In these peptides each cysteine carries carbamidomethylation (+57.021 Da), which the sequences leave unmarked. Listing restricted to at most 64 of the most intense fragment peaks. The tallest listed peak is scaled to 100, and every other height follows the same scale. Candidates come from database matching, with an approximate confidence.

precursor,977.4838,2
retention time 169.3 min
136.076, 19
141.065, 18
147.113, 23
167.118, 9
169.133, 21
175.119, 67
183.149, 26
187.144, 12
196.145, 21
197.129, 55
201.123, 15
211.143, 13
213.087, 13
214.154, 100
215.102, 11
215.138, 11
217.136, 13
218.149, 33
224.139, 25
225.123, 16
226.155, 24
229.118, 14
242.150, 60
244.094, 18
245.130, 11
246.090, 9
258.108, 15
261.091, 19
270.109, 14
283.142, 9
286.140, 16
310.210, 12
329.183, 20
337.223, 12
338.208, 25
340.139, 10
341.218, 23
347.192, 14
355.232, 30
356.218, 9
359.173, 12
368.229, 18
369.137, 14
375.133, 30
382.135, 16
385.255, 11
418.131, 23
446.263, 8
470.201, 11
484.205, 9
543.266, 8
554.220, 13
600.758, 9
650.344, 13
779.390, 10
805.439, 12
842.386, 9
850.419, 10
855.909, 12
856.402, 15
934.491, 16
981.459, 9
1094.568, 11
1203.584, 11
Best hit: QLIMENMLMAEGFVEAK 0.99
Mass error: +6.2 ppm | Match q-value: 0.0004 | Residues whose order the peaks leave open: Q1-L2, M4-M7, G12-F13
Peaks accounted for: 214.154 a2, 242.150 b2, 218.149 y2, 355.232 b3, 375.133 internal-MEN, 224.139 b2-H2O, 338.208 b3-NH3, 147.113 y1, 329.183 y3-H2O, 225.123 b2-NH3, 258.108 internal-AEG, 201.123 y2-NH3, 347.192 y3, 650.344 y6, 337.223 b3-H2O, 359.173 internal-NML, 1094.568 y10, 850.419 y8, 779.390 y7, 842.386 b7-H2O, 981.459 y9, 446.263 y4

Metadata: Sample: Chlamydomonas reinhardtii. Experimental condition: strain: M32; genotype: wild type; material: isolated cilia. The protein sample was treated with trypsin for digestion. Instrument = Q Exactive HF; fragmentation = HCD.